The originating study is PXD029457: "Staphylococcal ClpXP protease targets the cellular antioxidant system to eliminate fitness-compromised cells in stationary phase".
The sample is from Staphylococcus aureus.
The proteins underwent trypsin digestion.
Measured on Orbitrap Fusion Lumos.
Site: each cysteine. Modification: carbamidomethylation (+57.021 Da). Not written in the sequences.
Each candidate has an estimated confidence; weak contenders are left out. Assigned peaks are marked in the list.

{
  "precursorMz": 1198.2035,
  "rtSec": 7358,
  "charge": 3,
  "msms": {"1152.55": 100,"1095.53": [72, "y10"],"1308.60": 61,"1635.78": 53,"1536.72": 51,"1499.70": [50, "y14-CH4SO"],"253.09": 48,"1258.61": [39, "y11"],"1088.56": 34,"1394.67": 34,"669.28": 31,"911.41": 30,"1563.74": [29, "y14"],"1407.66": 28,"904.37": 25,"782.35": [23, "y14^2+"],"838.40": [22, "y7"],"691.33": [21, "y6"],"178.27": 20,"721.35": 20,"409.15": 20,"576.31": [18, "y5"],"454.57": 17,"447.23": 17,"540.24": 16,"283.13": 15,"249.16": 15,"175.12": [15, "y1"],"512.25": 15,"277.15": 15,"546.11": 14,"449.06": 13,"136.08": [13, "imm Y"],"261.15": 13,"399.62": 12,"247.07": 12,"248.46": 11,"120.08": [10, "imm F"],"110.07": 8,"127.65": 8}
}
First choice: ASNESFGYTEDEIVSSDVVGM[Oxidation]TYGSLFDATQTR
Match confidence: 0.60
Observed mass: 3591.589 Da